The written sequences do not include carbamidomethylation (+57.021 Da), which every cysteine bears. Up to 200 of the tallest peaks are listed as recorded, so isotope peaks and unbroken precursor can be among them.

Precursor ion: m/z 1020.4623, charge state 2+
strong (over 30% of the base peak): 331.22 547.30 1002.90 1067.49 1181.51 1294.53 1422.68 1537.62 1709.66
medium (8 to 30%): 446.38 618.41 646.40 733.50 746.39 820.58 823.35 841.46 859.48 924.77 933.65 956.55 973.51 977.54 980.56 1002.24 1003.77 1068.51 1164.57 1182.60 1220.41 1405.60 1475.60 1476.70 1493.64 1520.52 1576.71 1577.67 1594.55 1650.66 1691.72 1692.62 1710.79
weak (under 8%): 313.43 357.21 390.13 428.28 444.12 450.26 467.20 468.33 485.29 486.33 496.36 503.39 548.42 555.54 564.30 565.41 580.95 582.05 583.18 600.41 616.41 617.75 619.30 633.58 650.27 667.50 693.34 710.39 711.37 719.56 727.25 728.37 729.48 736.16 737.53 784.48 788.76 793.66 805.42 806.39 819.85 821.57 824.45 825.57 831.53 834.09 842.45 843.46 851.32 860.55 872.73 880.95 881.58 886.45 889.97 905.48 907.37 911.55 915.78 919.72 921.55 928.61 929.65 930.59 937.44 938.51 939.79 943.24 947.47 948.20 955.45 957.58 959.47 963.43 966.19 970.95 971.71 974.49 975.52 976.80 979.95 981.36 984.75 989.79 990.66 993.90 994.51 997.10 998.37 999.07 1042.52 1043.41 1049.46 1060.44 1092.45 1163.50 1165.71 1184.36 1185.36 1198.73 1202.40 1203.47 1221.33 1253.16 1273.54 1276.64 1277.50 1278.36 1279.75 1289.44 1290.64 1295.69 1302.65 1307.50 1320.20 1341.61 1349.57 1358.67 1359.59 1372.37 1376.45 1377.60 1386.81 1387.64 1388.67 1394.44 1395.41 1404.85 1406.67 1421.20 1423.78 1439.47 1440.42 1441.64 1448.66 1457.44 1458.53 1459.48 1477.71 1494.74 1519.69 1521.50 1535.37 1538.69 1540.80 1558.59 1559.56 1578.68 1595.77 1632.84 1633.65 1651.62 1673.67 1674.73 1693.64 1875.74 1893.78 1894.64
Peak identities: 331.22 -> y3 +PSK | 446.38 -> y4 +D | 547.30 -> y5 +T | 646.40 -> y6 +V | 733.50 -> y7 +S | 820.58 -> y8 +S | 980.56 -> y9 +C | 1067.49 -> y10 +S | 1181.51 -> y11 +N | 1294.53 -> y12 +L | 1422.68 -> y13 +Q | 1537.62 -> y14 +D | 1650.66 -> y15 +L | 889.97 -> y16^2 +Q | 933.65 -> y17^2 +S | 503.39 -> b5 | 618.41 -> b6 +D | 746.39 -> b7 +Q | 859.48 -> b8 +L | 973.51 -> b9 +N | 1060.44 -> b10 +S | 1220.41 -> b11 +C | 1307.50 -> b12 +S | 1493.64 -> b14 +SV | 1709.66 -> b16 +TD | 1893.78 -> b18 +PS | 963.43 -> y9-17 | 1049.46 -> y10-18 | 1163.50 -> y11-18 | 1164.57 -> y11-17 | 1405.60 -> y13-17 | 1519.69 -> y14-18 | 485.29 -> b5-18 | 728.37 -> b7-18 | 841.46 -> b8-18 | 955.45 -> b9-18 | 956.55 -> b9-17 | 1042.52 -> b10-18 | 1290.64 -> b12-17 | 1475.60 -> b14-18 | 1576.71 -> b15-18 | 1691.72 -> b16-18 | 548.42 -> y5 iso1 | 619.30 -> b6 iso1 | 821.57 -> y8 iso1 | 860.55 -> b8 iso1 | 957.58 -> b9-17 iso1 | 974.49 -> b9 iso1 | 1068.51 -> y10 iso1 | 1165.71 -> y11-17 iso1 | 1182.60 -> y11 iso1 | 1221.33 -> b11 iso1 | 1295.69 -> y12 iso1 | 1406.67 -> y13-17 iso1 | 1423.78 -> y13 iso1 | 1476.70 -> b14-18 iso1 | 1494.74 -> b14 iso1 | 1538.69 -> y14 iso1 | 1651.62 -> y15 iso1 | 1692.62 -> b16-18 iso1 | 1710.79 -> b16 iso1 | 1894.64 -> b18 iso1
Best match: SSSQLDQLNSCSSVTDPSK
Match probability: 99%
PTMs: only the fixed ones
Elemental formula: C80H134N24O36S
Monoisotopic mass: 2038.9113 Da
Precursor error: -0.6 ppm
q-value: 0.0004
Protein match: Serine/threonine-protein kinase SCH9 (SCH9, P11792)
Residues: 288-306
Order not shown by the fragments: P17-S18

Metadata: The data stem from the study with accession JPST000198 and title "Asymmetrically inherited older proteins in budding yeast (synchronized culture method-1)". The origin of the sample is Saccharomyces cerevisiae. The study looks for older proteins that are asymmetrically kept by budding yeast mother cells during division. Cells were synchronized in G1 with alpha-factor mating pheromone, then grown through one cycle while newly made proteins were labelled with a stable isotope amino acid. Mother and daughter cells were then separated and analysed in three datasets, each split into fractions. Sample details: material: mother cells; treatment: alpha-factor synchronization; time: one cell cycle after G1 release; fraction: fraction 2. Enzyme: trypsin. Analysis was carried out on LTQ Orbitrap. Fragments were measured at unit resolution, so match them within 0.5 m/z.